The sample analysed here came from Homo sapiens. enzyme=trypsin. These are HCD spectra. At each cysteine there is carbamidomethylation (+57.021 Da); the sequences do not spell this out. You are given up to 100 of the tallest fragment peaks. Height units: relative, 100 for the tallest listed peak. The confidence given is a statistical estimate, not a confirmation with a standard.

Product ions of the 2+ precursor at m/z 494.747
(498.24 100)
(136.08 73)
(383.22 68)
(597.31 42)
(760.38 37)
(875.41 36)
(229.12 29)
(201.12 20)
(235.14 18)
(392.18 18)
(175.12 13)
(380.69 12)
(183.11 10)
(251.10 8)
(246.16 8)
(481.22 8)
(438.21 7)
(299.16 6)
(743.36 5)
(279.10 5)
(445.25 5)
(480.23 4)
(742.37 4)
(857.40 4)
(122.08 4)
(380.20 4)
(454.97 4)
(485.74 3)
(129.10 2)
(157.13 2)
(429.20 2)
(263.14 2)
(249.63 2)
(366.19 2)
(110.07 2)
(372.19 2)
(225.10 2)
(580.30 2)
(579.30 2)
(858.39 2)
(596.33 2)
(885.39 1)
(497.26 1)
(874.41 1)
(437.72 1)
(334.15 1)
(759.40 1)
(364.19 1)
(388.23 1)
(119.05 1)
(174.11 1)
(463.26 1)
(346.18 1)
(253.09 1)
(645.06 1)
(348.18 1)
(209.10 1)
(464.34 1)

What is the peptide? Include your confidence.
- LDYVN[+0.9840]HAR (confidence 99%)

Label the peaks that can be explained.
175.12 y1 | 246.16 y2 | 383.22 y3 | 498.24 y4 | 249.63 y4 2+ | 597.31 y5 | 299.16 y5 2+ | 760.38 y6 | 380.69 y6 2+ | 875.41 y7 | 438.21 y7 2+ | 229.12 b2 | 392.18 b3 | 366.19 y3-NH3 | 480.23 y4-H2O | 481.22 y4-NH3 | 743.36 y6-NH3 | 857.40 y7-H2O | 429.20 y7-H2O 2+ | 201.12 a2 | 364.19 a3 | 485.74 prec-H2O 2+ | 209.10 HA internal | 225.10 N[+0.9840]H-CO internal | 235.14 YV-CO internal | 251.10 DY-CO internal | 253.09 N[+0.9840]H internal | 263.14 YV internal | 279.10 DY internal | 110.07 immonium H | 136.08 immonium Y

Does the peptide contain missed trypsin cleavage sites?
Zero missed sites.